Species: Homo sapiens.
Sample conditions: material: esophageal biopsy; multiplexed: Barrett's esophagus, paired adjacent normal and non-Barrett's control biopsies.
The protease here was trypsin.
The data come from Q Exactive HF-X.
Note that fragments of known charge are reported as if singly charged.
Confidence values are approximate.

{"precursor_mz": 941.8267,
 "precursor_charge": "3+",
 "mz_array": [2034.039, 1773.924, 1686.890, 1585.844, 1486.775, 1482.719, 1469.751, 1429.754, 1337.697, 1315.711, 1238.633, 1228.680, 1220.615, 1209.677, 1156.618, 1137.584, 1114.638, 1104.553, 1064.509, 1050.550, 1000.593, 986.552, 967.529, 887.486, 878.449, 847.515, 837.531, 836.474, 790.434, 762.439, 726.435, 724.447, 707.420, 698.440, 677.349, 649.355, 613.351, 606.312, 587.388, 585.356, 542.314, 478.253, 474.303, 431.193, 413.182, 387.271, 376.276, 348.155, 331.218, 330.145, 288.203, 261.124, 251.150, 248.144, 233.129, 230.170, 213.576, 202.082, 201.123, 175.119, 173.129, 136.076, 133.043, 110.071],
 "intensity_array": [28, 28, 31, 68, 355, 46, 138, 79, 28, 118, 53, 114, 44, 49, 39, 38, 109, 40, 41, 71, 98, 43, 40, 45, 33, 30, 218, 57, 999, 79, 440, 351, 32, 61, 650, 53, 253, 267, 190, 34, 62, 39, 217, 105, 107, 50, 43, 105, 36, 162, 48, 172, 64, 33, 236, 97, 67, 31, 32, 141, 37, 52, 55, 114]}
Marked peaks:
110.071  Imm-H
136.076  Imm-Y
173.129  int TV-CO
175.119  y1
201.123  int TV
202.082  int NS
230.170  whole tag
233.129  int PY-CO
251.150  int LH
261.124  int PY
288.203  y2
330.145  int PYS-H2O
331.218  b1
348.155  int PYS
387.271  y3
474.303  y4
478.253  b2
542.314  b3-CH4SO
587.388  y5
606.312  b3
613.351  b4-CH4SO
649.355  y11-H2O^2
677.349  b4
707.420  y6-NH3
724.447  y6
726.435  b5-CH4SO
762.439  a5
790.434  b5
837.531  y7
887.486  b6
986.552  b7-CH4SO
1000.593  y8
1050.550  b7
1114.638  y9
1137.584  b8
1220.615  b9-H2O
1228.680  y10
1238.633  b9
1315.711  y11
1337.697  b10
1429.754  y12
1469.751  y13-NH3
1486.775  y13
1585.844  y14
1686.890  y15
1773.924  y16
2034.039  y18
Peptide: (+229.16)-TM(+15.99)QALPYSTVGNSNNYLHLSVLR, very high, 99%
Calculated monoisotopic mass: 2822.4588 Da
Error: -0.2 ppm
Bond coverage: 22 of 22
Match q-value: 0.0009
Protein: Complement C3 (C3, P01024)
Position in protein: 440-462
Protein's organism: Homo sapiens